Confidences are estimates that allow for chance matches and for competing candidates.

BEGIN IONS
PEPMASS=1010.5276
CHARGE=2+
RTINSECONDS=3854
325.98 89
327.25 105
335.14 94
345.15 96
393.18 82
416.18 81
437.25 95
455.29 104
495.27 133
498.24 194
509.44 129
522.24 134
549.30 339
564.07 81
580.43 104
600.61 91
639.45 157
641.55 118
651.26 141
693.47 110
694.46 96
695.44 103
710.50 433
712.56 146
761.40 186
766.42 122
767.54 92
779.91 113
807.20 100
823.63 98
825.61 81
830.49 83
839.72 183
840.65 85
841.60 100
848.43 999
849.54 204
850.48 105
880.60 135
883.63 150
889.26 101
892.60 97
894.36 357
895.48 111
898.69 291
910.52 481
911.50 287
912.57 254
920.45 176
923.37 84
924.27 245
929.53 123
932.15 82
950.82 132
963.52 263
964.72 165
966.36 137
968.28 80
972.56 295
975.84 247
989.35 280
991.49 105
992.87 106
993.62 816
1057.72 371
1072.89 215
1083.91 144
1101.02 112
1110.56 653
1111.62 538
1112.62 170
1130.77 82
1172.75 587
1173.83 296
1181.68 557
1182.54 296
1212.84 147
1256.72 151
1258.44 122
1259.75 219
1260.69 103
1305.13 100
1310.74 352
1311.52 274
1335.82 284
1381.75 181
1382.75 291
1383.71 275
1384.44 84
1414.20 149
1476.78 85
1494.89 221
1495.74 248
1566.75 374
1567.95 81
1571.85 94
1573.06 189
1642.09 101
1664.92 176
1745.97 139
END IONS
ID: KNLVALAEAFDSPDLTGMK
Estimated probability: 99%
Modified residues: none
Precursor error: +3.0 ppm
Backbone bonds with an ion: 12 of 18
From protein: Glycosyl transferase family 1 (H641_07727, U1EVH4)
Protein positions: 182-200
Organism: Cutibacterium granulosum
Measured neutral mass: 2019.041 Da
Annotation: 848.43 y8 | 1110.56 y10 | 1172.75 b11 | 1181.68 y11 | 1111.62 y10 iso1 | 910.52 b9 | 710.50 b7 | 1566.75 b15-H2O | 1057.72 b10 | 1310.74 y12 | 549.30 y5 | 1182.54 y11 iso1 | 1173.83 b11 iso1 | 911.50 b9 iso1 | 963.52 y9 | 1495.74 y14 iso1 | 1494.89 y14 | 1259.75 b12 | 849.54 y8 iso1 | 761.40 y7 | 839.72 b8 | 1381.75 y13 | 1664.92 y16 | 964.72 y9 iso1 | 639.45 b6 | 509.44 b5-NH3 | 693.47 b7-NH3 | 455.29 b4 | 1260.69 b12 iso1 | 892.60 b9-H2O | 437.25 b4-H2O | 335.14 y3 | 1476.78 y14-H2O | 840.65 b8 iso1 | 830.49 y8-H2O

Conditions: The sample material stems from Cutibacterium granulosum DSM 20700. Proteins were cut into peptides with trypsin. Spectra were acquired by CID fragmentation; the instrument was Orbitrap Fusion Lumos. Fragment masses are of low resolution, good to about 0.5 m/z.